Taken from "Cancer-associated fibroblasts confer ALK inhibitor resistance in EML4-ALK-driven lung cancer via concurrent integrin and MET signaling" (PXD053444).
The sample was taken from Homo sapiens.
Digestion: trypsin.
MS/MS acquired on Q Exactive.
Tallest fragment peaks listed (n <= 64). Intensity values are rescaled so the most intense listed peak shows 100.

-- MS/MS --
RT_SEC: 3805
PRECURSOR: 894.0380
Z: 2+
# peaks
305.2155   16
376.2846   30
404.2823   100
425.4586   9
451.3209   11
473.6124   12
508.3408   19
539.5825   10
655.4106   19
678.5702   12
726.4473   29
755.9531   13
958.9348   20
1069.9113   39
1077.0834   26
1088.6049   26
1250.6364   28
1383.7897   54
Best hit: (+304.21)-VPVVQAYAFGK(+304.21) - 99%
Formula: C73[13C]14H137N15[15N]4O20
Mass error: -1.3 ppm
Backbone bonds with an ion: 6 of 10
From protein: 5'-nucleotidase (NT5E, P21589)
Location: 275-285
Peaks accounted for: {"intact tag": 305.22, "a1": 376.28, "b1": 404.28, "y1": 451.32, "y2": 508.34, "y3": 655.41, "y4": 726.45, "y7": 1088.60, "y10": 1383.79}